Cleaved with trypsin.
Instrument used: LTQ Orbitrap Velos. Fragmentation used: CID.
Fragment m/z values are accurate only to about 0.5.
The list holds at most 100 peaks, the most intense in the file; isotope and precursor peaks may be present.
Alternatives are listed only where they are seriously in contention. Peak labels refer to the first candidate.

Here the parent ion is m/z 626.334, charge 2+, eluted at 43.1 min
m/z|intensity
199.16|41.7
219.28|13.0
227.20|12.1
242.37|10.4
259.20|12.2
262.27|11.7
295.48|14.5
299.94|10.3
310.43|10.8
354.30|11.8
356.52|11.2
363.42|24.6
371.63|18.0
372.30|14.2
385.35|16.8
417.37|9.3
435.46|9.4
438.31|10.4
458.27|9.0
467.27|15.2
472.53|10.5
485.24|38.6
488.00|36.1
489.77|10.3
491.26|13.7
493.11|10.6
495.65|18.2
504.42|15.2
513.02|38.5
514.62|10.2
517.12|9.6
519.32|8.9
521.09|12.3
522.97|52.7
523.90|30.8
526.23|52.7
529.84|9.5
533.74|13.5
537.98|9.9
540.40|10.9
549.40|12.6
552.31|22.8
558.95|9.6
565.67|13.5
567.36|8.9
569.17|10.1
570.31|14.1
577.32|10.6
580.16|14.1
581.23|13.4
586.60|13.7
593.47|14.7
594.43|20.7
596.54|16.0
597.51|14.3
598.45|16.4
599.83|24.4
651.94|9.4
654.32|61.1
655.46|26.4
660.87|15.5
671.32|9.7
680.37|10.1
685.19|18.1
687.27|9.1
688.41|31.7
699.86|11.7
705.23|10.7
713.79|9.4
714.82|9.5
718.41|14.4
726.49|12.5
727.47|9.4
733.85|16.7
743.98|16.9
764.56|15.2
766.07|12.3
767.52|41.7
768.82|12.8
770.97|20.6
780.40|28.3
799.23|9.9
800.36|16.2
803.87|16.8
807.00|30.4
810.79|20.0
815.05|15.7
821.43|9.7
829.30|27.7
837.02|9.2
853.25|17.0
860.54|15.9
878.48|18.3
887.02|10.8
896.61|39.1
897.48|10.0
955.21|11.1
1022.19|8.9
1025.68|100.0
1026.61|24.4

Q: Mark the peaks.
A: 262.27 (y_2), 363.42 (y_3), 526.23 (y_4), 654.32 (y_5), 767.52 (y_6), 896.61 (y_7), 1025.68 (y_8), 227.20 (b_2), 485.24 (b_4), 598.45 (b_5), 726.49 (b_6), 467.27 (b_4-18), 199.16 (a_2), 655.46 (y_5 M+1), 897.48 (y_7 M+1), 1026.61 (y_8 M+1)

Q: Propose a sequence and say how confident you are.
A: LIEEIQYTSR
Conf.: 99%

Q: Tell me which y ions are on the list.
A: y2, y3, y4, y5, y6, y7 and y8.

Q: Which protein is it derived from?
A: Dynein axonemal heavy chain 7 (A0A4X1VG08), residues 532 to 541; number of other genes with the same peptide: 4.

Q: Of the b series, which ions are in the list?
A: b2, b4, b5 and b6.

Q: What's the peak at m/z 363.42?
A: m/z 363.42 is identified as y_3, representing the last 3 residues (TSR), charge 1+.